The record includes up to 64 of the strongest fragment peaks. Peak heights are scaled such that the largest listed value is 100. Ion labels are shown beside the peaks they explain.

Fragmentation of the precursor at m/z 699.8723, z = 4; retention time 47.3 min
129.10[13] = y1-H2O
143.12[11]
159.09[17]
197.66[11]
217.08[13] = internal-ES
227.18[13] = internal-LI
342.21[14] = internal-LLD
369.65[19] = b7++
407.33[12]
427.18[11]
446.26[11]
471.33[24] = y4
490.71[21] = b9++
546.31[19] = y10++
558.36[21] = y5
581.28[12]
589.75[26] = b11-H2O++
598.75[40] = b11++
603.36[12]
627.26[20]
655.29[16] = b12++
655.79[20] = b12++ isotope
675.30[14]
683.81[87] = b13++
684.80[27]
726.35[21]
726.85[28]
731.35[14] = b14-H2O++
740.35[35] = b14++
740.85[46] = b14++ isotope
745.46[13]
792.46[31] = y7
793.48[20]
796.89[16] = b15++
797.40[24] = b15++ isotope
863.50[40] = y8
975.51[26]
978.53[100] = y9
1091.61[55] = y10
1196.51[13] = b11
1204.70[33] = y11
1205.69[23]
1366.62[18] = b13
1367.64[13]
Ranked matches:
- PADMHEGLESEIGLILLDASFSPVKK (confident)
Precursor mass error: +6.6 ppm
Matched intensity: 72%
Bond coverage: 13 of 25
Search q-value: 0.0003
Measured neutral mass: 2795.460 Da

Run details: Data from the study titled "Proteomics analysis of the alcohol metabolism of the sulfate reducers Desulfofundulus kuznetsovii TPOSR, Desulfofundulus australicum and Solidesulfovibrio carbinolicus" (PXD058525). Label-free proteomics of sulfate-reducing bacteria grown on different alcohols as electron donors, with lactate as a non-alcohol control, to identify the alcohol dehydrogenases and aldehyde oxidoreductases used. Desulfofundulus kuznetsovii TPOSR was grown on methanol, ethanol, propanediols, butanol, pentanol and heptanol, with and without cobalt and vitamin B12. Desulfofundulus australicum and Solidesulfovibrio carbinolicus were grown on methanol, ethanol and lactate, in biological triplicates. The protease used was trypsin. Spectra were acquired by HCD fragmentation; the instrument was Orbitrap Exploris 480.